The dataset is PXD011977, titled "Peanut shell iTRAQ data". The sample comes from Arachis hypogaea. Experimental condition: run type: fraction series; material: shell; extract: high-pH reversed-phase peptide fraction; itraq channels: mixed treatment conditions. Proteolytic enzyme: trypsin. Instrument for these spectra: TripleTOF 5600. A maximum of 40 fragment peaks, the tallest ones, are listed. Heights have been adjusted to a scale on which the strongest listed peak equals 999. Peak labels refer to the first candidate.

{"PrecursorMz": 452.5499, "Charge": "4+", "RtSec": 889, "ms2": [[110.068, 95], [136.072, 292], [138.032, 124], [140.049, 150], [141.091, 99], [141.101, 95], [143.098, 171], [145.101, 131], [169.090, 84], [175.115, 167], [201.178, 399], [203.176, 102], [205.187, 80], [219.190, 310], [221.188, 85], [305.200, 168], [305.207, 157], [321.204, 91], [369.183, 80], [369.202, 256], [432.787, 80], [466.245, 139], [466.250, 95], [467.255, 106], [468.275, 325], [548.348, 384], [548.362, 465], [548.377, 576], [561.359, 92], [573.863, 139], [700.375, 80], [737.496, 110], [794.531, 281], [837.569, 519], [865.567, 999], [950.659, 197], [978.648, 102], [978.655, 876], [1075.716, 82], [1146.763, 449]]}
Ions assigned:
- y2, 548.377
- b2, 794.531
- a3, 837.569
- b3, 865.567
- a4, 950.659
- b4, 978.655
- b5, 1075.716
- b6, 1146.763
Candidates, best first:
1) (itraq8)-K(itraq8)GAIPALPK(itraq8) 95%
Elemental formula: C63[13C]21H147N20[15N]3O19
Mass error: -8.5 ppm
Bond coverage: 6 of 8
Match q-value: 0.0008